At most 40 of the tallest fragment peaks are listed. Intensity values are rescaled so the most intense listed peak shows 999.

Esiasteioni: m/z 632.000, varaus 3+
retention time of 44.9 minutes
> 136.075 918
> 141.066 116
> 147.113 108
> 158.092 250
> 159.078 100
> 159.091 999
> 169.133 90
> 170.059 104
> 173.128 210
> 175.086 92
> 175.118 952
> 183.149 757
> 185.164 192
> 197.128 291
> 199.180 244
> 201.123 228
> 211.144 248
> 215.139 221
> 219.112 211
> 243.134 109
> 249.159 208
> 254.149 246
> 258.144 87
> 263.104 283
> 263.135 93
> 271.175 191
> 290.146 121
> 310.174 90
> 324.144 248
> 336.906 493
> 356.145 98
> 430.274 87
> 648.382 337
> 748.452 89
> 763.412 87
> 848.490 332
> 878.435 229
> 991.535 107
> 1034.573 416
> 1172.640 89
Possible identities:
#1 PLNNPWHWTAFAGILR as its M+1 isotope 0.90
Formula: C91H129N25O20
Calculated monoisotopic mass: 1891.9846 Da
Share of listed intensity explained: 40%
Bonds covered: 4 of 15
Organism: Homo sapiens
Measured neutral mass: 1892.978 Da (M+1 peak)
Order not fixed by the main ion series: P1-L2, N3-H7, T9-L15
Labelled peaks: 158.092 y1-NH3, 159.091 immonium W, 175.118 y1, 183.149 a2, 211.144 b2, 271.175 y2-NH3, 848.490 y8, 1034.573 y9

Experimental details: The specimen is from Homo sapiens. Recorded for this sample: material: urinary exosomes. Proteins were subjected to digestion with trypsin. The method of fragmentation was HCD.